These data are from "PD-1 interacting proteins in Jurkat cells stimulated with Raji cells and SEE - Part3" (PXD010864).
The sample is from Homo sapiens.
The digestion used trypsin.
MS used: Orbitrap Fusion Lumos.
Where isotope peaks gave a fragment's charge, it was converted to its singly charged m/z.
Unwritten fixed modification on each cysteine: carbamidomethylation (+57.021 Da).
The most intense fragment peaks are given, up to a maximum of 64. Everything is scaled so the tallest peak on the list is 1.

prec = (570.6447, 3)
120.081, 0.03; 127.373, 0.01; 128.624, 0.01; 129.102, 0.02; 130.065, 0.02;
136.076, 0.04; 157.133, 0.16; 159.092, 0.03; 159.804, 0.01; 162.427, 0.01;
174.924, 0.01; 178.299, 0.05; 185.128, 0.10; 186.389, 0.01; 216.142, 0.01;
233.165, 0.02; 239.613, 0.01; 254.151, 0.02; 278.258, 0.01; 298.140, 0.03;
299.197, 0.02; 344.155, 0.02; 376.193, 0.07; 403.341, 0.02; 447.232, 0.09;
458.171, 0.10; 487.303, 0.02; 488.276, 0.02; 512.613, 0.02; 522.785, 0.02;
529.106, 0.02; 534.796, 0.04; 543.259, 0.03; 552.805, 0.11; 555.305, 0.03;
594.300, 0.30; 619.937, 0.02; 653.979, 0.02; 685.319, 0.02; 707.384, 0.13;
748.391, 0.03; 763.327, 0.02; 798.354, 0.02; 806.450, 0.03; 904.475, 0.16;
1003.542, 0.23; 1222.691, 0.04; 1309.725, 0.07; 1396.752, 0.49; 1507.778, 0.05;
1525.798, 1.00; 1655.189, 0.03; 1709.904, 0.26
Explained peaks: none made
Peptide call: no reliable match
Neutral mass: 1708.912 Da